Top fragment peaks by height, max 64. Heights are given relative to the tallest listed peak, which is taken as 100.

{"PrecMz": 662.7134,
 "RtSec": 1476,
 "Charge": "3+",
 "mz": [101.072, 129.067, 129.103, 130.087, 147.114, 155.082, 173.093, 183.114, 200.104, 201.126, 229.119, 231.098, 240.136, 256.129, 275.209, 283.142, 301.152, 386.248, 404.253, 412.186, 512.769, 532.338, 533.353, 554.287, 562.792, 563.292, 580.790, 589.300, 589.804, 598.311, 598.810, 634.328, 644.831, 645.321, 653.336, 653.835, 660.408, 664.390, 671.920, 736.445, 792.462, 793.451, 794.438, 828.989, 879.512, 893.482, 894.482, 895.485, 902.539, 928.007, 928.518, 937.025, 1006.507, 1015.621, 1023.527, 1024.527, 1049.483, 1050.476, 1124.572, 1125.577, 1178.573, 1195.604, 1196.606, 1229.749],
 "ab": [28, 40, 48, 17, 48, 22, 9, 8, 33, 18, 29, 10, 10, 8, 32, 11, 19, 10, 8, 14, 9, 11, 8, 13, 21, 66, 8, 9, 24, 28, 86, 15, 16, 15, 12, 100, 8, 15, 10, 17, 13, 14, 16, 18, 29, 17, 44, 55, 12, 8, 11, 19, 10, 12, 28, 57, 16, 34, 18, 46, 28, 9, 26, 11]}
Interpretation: LDTGQELTLLELKKEQK (very high)
PTMs: none; Bond coverage: 10 of 16; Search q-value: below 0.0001; Protein match: DNA topoisomerase 1 (topA, A0A4V0YRD0); Location: 433-449; Order not shown by the fragments: G4-Q5, T8-L9, E11-L12, K13-Q16
Ions assigned: immonium Q = 101.072 | y1-18 = 129.103 | y1-17 = 130.087 | y1 = 147.114 | a2 = 201.126 | b2 = 229.119 | y5 = 660.408 | y11^2 = 671.920 | y12^2 = 736.445 | y14^2 = 828.989 | y15^2 = 879.512 | y7 = 902.539 | y16-18^2 = 928.007 | y16-17^2 = 928.518 | y16^2 = 937.025 | y8 = 1015.621 | b11-17 = 1196.606 | y10 = 1229.749

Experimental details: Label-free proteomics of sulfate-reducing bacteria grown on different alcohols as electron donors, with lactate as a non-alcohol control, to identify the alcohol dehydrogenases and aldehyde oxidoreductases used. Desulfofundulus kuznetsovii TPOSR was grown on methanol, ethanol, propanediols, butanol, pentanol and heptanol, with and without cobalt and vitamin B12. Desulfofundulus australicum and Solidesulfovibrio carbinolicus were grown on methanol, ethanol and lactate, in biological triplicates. For digestion, trypsin was used. Spectra were acquired by HCD fragmentation; the instrument was Orbitrap Exploris 480.